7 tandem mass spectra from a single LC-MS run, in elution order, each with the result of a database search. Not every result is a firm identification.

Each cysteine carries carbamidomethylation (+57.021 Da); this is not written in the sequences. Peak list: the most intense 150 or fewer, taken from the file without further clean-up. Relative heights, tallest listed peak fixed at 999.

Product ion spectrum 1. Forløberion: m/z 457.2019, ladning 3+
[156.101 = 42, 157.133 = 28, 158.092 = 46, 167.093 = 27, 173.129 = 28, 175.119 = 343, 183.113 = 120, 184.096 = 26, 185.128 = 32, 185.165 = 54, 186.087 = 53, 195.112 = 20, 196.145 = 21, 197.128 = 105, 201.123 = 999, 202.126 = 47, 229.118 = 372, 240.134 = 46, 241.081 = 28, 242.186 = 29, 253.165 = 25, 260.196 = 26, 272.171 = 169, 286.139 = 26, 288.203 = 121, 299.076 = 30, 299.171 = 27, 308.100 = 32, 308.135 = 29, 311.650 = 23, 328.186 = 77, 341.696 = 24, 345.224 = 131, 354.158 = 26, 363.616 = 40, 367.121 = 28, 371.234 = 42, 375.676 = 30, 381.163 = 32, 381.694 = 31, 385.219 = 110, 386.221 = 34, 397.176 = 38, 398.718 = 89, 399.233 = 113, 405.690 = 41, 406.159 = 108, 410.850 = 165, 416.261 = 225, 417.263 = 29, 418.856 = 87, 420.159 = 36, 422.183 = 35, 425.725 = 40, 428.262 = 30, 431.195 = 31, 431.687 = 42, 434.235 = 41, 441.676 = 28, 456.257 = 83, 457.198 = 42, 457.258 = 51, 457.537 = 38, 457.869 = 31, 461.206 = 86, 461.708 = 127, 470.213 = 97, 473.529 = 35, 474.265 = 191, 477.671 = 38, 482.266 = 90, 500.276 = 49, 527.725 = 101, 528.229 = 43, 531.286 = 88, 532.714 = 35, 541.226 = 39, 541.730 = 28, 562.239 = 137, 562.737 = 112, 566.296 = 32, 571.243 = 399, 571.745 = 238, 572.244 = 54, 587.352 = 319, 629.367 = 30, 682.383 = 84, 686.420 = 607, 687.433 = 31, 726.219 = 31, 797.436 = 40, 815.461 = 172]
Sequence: DLSDEQIDQLR with a calcium ion in place of two protons (+37.947 Da) (unlocalised)
Estimated confidence: probable, 90%
Alternatives: nothing close
Taxon: Pseudomonas aeruginosa; Measured neutral mass: 1368.584 Da
Ion assignments:
y1 175.119
y2 288.203
y3 416.261
y4 531.286
y7^2 470.213
y8^2 527.725
y9^2 571.243
y9^3 381.163
y10^3 418.856
b2 229.118
b6 726.219
y1-17 158.092
y3-17 399.233
y7-18^2 461.206
y9-18^2 562.239
a2 201.123
prec^3 457.198
a2 isotope 202.126
y3 isotope 417.263
prec^3 isotope 457.537
prec^3 2nd isotope 457.869
y8^2 isotope 528.229
y9-18^2 isotope 562.737
y9^2 isotope 571.745
y9^2 2nd isotope 572.244

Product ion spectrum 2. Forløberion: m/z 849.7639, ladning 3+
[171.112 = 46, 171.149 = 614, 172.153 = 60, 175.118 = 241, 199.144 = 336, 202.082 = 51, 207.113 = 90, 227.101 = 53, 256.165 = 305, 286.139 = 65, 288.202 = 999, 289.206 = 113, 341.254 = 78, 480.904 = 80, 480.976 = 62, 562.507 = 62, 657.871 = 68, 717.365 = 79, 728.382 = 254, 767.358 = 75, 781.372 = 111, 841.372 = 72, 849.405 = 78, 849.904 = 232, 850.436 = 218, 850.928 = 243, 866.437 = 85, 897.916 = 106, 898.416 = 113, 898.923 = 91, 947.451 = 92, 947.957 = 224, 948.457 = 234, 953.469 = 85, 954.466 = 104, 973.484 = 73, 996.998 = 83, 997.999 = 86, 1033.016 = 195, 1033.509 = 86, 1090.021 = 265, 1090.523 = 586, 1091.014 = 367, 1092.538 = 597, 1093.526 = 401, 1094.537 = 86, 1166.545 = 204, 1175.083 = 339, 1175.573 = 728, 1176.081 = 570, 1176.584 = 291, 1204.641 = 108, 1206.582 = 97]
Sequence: none found
Measured neutral mass: 2546.270 Da

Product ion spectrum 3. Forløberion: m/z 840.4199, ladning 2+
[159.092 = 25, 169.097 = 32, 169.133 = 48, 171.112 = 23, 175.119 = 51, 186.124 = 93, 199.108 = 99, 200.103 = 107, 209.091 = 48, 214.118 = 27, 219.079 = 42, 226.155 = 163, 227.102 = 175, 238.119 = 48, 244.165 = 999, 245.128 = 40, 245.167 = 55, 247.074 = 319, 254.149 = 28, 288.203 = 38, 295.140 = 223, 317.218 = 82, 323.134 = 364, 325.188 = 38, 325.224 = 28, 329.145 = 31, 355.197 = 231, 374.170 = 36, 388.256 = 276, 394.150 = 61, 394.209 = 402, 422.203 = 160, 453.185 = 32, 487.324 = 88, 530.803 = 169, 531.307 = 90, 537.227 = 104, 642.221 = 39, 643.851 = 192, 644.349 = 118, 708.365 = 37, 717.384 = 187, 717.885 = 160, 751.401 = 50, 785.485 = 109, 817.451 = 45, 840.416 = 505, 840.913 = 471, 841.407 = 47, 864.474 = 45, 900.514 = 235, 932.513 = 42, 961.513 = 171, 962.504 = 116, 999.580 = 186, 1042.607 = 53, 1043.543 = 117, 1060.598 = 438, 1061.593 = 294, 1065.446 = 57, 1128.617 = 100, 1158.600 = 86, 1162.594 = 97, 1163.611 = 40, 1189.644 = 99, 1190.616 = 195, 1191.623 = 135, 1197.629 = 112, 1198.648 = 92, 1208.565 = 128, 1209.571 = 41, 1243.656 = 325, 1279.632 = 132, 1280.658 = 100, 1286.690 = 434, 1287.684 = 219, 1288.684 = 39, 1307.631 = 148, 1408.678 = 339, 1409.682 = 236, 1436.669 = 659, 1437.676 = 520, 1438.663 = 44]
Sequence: no reliable match
Measured neutral mass: 1678.825 Da

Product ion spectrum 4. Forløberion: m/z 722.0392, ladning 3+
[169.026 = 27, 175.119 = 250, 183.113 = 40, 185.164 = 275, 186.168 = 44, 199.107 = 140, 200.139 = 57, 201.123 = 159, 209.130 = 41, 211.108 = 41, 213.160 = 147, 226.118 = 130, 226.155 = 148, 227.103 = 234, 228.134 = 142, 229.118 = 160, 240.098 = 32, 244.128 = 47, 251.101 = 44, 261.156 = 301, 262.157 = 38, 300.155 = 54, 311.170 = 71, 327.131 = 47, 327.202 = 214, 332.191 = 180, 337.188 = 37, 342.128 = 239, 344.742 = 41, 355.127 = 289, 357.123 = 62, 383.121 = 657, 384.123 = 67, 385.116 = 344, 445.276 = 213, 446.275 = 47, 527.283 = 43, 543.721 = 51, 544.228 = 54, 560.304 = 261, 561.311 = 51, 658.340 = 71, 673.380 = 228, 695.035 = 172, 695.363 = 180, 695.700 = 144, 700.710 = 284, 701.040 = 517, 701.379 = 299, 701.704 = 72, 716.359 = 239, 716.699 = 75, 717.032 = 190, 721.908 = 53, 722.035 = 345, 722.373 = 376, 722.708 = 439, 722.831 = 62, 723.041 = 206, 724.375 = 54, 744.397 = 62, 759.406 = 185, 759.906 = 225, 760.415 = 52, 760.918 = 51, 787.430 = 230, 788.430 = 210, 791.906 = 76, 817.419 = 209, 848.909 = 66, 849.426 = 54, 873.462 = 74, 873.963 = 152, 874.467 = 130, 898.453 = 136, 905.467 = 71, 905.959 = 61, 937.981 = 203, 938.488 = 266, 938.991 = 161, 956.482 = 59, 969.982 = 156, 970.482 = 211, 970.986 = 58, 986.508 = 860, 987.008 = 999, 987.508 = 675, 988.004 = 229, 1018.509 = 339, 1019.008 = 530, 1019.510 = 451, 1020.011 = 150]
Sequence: unidentified
Measured neutral mass: 2163.096 Da

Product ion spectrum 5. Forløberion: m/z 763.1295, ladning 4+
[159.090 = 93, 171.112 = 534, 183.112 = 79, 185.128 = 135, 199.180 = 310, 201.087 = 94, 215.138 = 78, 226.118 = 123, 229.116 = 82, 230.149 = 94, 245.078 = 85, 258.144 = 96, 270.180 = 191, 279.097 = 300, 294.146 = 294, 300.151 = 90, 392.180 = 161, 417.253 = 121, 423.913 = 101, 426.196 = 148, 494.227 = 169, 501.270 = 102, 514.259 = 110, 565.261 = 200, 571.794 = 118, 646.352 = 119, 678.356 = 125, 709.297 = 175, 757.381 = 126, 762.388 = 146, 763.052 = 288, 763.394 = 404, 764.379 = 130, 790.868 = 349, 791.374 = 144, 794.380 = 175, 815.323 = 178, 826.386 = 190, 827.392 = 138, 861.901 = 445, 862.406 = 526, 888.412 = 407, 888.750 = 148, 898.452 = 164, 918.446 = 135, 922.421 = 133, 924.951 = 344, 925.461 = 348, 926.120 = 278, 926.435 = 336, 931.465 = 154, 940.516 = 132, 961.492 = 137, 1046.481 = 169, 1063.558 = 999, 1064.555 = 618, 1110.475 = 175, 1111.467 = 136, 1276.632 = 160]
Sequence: VAVFTQGPAAEAALAAGADKVGMDELAAEM(ox)K as its M+1 isotope
Estimated confidence: probable, 90%
Alternatives: nothing close
Modified residues: oxidation on M30; Formula: C131H214N34O45S2; Bond coverage: 14 of 30; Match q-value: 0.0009; Taxon: Pseudomonas aeruginosa; Measured neutral mass: 3048.489 Da (M+1 peak)
Ion assignments:
y2 294.146
y4 494.227
y5 565.261
y6 678.356
y8 922.421
y10 1110.475
y15^2 790.868
y16^2 826.386
y17^2 861.901
y18^2 918.446
b2 171.112
b3 270.180
b4 417.253
b6 646.352
y2-64 230.149
y10-64 1046.481
y16-64^2 794.380
b21-17^2 961.492
int GPA 226.118
y15^2 isotope 791.374
y17^2 isotope 862.406

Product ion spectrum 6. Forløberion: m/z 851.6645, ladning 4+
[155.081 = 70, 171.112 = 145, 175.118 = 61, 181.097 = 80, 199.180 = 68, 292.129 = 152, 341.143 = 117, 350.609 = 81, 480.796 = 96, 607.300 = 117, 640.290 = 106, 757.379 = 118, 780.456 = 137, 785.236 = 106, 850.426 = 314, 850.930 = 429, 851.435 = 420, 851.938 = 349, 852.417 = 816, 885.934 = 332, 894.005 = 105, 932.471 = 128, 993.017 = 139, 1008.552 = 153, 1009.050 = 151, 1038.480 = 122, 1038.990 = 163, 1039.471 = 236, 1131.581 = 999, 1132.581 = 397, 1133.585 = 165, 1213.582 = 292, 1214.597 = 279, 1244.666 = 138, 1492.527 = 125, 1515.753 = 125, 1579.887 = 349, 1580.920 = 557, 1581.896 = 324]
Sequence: AVENGADRIDTAISSMAWGTSHPGTESMVAALR as its M+2 isotope
Estimated confidence: uncertain, 60%
Alternatives: nothing close
Measured neutral mass: 3402.629 Da (M+2 peak)
Ion assignments:
y1 175.118
y11 1131.581
y15^2 757.379
y17^2 885.934
y20^2 1038.480
b2 171.112
b12 1213.582
b12^2 607.300
y20^2 isotope 1038.990
y11 isotope 1132.581
y11 2nd isotope 1133.585

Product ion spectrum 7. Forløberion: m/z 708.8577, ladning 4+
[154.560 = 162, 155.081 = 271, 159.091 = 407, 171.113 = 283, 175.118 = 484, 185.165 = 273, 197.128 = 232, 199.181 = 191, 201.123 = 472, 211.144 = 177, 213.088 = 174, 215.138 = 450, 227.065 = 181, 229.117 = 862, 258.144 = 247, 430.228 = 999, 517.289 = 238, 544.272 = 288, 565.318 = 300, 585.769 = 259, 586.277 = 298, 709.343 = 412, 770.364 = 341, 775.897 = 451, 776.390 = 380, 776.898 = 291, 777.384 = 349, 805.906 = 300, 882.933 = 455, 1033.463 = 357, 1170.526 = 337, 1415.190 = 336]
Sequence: IDLYQIHWPDPLVAHEETAGELER as its M+1 isotope
Estimated confidence: uncertain, 60%
Alternatives: nothing close
Measured neutral mass: 2831.402 Da (M+1 peak)
Ion assignments:
y1 175.118
y9 1033.463
y10 1170.526
y10^2 585.769
y14^2 775.897
b2 229.117
y5-17 586.277
a2 201.123
imm. W 159.091

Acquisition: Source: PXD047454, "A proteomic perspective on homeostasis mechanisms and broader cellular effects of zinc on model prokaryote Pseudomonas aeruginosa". The sample was obtained from Pseudomonas aeruginosa PAO1. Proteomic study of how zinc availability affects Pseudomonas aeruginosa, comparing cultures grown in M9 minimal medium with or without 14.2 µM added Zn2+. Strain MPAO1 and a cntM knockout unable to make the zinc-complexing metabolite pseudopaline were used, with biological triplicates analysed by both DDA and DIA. Cell pellets lysed in HEPES/SDS, benzonase, DTT/iodoacetamide, magnetic bead (SP3-like) clean-up, trypsin digestion; C18 nanoLC 240-min gradient on Q Exactive, DDA top10 and DIA 24 m/z windows. Sample conditions: material: cells; medium: M9 minimal medium; time: 16 h (mid-log phase). Proteolytic enzyme: trypsin. Instrument: Q Exactive.